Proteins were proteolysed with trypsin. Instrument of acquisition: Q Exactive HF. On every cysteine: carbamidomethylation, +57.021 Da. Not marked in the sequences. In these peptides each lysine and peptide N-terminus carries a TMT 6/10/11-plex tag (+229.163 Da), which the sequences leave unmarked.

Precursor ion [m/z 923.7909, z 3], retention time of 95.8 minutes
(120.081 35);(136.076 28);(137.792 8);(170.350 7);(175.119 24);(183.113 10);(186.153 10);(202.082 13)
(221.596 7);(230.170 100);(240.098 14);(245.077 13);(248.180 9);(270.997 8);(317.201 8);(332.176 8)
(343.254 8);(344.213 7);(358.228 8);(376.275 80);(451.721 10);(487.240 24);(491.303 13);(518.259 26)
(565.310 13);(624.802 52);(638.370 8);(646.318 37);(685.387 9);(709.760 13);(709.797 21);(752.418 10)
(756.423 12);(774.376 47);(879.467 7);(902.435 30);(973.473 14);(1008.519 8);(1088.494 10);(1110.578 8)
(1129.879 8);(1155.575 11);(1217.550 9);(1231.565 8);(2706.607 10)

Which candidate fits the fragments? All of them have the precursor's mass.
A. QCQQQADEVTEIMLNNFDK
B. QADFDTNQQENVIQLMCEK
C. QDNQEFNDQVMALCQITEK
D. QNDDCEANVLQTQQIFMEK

A, peptide QCQQQADEVTEIMLNNFDK.

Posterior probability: 99%
What each peak is: y1 376.28 | y2 491.30 | y3 638.37 | y4 752.42 | y7 1110.58 | b1 358.23 | b2 518.26 | b3 646.32 | b4 774.38 | b5 902.44 | b6 973.47 | b7 1088.49 | b8 1217.55 | internal-DE 245.08 | Imm-F 120.08 | whole tag 230.17